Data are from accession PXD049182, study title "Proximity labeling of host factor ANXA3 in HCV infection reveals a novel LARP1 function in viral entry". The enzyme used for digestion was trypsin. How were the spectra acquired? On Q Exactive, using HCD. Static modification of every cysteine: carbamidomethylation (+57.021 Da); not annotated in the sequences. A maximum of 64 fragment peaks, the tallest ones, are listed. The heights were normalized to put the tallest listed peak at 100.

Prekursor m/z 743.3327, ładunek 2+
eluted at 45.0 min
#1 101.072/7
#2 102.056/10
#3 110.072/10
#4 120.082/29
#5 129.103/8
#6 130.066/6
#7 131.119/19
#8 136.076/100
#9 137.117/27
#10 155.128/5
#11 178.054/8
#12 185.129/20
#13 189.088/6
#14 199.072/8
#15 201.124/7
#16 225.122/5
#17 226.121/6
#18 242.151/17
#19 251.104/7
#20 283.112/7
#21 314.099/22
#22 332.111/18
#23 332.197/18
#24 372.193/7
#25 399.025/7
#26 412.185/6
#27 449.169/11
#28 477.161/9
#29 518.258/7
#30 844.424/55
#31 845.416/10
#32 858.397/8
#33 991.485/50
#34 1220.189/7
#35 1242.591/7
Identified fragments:
| m/z | ion |
|---|---|
| 185.129 | y1+ +R[Label:13C(6)15N(4)] |
| 332.197 | y2+ +F |
| 518.258 | y4+ +GE |
| 372.193 | y6++ +PQ |
| 844.424 | y7+ +T |
| 991.485 | y8+ +F |
| 332.111 | b3+ +ESD |
| 199.072 | b2-H2O+ |
| 314.099 | b3-H2O+ |
| 477.161 | b4-H2O+ |
| 102.056 | a1+ |
| 189.088 | a2+ |
| 226.121 | internal PQ |
| 412.185 | internal PQGE |
| 101.072 | imm(Q) |
| 120.082 | imm(F) |
| 136.076 | imm(Y) |
Top hit: ESDYFTPQGEFR[Label:13C(6)15N(4)] (very strong)
Modifications: a heavy SILAC label on R12
Calculated mass: 1484.6447 Da
Share of listed intensity explained: 68%
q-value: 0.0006
Protein: Dolichyl-diphosphooligosaccharide--protein glycosyltransferase subunit STT3B (STT3B, Q8TCJ2)
Residues the ladder does not order: E1-D3, P7-Q8, G9-E10